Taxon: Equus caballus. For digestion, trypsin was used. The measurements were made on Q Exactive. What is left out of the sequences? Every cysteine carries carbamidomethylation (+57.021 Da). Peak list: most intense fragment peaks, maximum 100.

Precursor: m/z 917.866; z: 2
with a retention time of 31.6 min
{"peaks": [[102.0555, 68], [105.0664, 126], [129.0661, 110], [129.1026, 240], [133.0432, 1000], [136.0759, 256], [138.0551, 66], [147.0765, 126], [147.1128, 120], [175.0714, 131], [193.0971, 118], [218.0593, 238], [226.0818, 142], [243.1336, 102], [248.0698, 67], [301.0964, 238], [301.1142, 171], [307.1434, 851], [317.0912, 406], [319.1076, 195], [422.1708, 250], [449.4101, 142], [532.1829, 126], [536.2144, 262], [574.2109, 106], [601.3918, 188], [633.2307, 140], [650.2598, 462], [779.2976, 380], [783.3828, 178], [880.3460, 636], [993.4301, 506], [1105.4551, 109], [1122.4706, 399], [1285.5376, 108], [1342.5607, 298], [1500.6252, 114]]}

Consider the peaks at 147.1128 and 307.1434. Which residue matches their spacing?
The gap equals 160.0306 and corresponds to cysteine (C) with carbamidomethylation, which has a residue mass of 160.0306.

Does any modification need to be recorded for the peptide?
No.

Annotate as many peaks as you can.
147.1128 -> y1 | 307.1434 -> y2 | 422.1708 -> y3 | 536.2144 -> y4 | 650.2598 -> y5 | 779.2976 -> y6 | 880.3460 -> y7 | 993.4301 -> y8 | 1122.4706 -> y9 | 1285.5376 -> y10 | 1342.5607 -> y11 | 1500.6252 -> y13 | 175.0714 -> b2 | 129.1026 -> y1-H2O | 633.2307 -> y5-NH3 | 1105.4551 -> y9-NH3 | 317.0912 -> b3-H2O | 532.1829 -> b6-H2O | 147.0765 -> a2 | 218.0593 -> int(CG) | 243.1336 -> int(EL) | 248.0698 -> int(SC) | 301.0964 -> int(CGT-H2O) | 319.1076 -> int(CGT) | 102.0555 -> immonium E | 133.0432 -> immonium C(cam) | 136.0759 -> immonium Y

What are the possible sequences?
SSCGTGYELTENNDCK (prob. 0.99)

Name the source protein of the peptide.
Fibulin-1 (FBLN1, A0A3Q2GXX5), residues 248 to 263.